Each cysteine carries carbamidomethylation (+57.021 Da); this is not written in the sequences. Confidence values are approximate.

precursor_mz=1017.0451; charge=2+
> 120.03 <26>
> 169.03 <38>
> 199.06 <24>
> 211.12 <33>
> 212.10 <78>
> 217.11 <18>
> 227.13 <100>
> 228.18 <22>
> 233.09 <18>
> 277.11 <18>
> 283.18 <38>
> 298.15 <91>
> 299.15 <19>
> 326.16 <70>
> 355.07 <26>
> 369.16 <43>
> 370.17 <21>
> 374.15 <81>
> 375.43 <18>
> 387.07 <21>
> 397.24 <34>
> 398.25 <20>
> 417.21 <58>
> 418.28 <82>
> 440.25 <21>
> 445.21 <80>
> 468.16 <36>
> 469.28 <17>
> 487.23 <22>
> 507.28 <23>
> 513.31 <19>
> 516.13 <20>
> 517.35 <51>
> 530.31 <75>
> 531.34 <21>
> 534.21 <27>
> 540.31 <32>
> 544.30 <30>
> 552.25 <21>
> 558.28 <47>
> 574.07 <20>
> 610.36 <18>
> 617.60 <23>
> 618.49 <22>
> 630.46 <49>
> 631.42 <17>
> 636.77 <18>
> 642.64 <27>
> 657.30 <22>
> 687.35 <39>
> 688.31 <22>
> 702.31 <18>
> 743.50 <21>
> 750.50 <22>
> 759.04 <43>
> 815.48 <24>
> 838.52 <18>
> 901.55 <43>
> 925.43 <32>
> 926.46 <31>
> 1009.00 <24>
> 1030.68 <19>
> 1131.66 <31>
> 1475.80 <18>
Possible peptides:
1) APEFIEQSTESAILVTGIK (firm)
Calculated monoisotopic mass: 2032.0728 Da; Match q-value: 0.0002; Protein: ATP synthase subunit beta (atpD, A0A147J474); Neutral mass: 2032.076 Da; Residues whose order the peaks leave open: A1-P2, S11-A12, T16-K19
Peak identities: y4 418.28, y5 517.35, y6 630.46, y7 743.50, y9 901.55, y10 1030.68, y10(2+) 516.13, y11 1131.66, y14 1475.80, b2 169.03, b3 298.15, b4 445.21, b5 558.28, b6 687.35, b7 815.48, b5-H2O 540.31, a4 417.21, a5 530.31, precursor-NH3(2+) 1009.00, Imm-F 120.03, y6 isotope 631.42, b6 isotope 688.31

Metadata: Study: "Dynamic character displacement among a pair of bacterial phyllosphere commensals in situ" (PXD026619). The study covers Rhizobium sp. Leaf68 and Sphingomonas sp. Leaf257. Enzymatic digestion was performed using trypsin. The peptide ions were fragmented by HCD; the mass spectrometer was Orbitrap Fusion. Fragment m/z values are accurate only to about 0.5.